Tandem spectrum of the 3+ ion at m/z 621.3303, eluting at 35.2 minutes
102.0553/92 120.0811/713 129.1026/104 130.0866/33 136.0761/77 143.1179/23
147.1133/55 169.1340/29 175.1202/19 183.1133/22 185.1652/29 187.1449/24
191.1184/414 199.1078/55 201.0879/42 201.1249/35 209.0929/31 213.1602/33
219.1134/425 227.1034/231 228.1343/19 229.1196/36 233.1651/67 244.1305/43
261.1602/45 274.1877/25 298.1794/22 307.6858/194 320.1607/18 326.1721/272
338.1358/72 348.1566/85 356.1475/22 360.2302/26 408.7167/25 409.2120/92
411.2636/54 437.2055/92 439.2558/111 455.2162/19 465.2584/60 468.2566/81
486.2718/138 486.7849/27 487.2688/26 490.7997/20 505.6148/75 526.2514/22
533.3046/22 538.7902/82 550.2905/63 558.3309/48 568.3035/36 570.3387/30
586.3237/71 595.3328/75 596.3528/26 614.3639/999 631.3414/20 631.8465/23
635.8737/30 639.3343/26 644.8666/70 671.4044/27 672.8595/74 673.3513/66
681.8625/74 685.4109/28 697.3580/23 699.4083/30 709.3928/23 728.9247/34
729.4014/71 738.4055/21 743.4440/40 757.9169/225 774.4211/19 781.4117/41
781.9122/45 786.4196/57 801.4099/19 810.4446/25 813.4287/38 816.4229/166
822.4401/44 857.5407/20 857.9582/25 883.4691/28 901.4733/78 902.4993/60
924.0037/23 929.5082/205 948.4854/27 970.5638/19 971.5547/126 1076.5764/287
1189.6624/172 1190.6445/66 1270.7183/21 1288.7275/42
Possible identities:
  FAEPEVLFLSDPRVDK - 99%
Matched intensity: 74%; Bonds covered: 11 of 15; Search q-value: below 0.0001; From protein: Small ribosomal subunit protein uS2 (rps2, Q6LZG2); Precursor neutral mass: 1860.969 Da; Order taken from the database: S10-D11, P12-D15
Annotated peaks: 102.0553 immonium E, 120.0811 immonium F, 129.1026 y1-H2O, 130.0866 y1-NH3, 147.1133 y1, 183.1133 internal LS-H2O, 185.1652 internal VL-CO, 191.1184 a2, 199.1078 internal EP-CO, 201.0879 internal AE, 201.1249 internal LS, 209.0929 internal EP-H2O, 213.1602 internal VL, 219.1134 b2, 227.1034 internal EP, 229.1196 internal EV, 233.1651 internal LF-CO, 244.1305 y2-H2O, 261.1602 internal LF, 307.6858 y5++, 320.1607 a3, 326.1721 internal PEV, 338.1358 internal EPE-H2O, 348.1566 b3, 356.1475 internal EPE, 360.2302 internal VLF, 408.7167 y7++, 439.2558 internal PEVL, 455.2162 internal EPEV, 465.2584 y8++, 468.2566 internal DPRV, 505.6148 y13+++, 538.7902 y9++, 586.3237 y10-H2O++, 595.3328 y10++, 596.3528 y5-H2O, 614.3639 y5, 644.8666 y11++, 699.4083 internal PEVLFL, 709.3928 y12++, 757.9169 y13++, 813.4287 y14-H2O++, 816.4229 y7, 822.4401 y14++, 857.9582 y15++, 929.5082 y8, 1076.5764 y9, 1189.6624 y10, 1270.7183 y11-H2O, 1288.7275 y11

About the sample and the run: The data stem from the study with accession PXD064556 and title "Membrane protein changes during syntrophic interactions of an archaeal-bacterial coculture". The study covers Nitratidesulfovibrio vulgaris str. Hildenborough and Methanococcus maripaludis S2. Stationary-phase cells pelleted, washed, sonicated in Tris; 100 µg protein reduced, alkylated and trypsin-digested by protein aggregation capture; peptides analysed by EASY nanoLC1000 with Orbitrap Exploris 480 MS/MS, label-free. Conditions of this sample: treatment: monoculture; material: whole cells; medium: CCMA medium, anaerobic, 37 °C; time: stationary phase. Proteolysis: trypsin. Mass spectrometer Orbitrap Exploris 480, fragmentation HCD.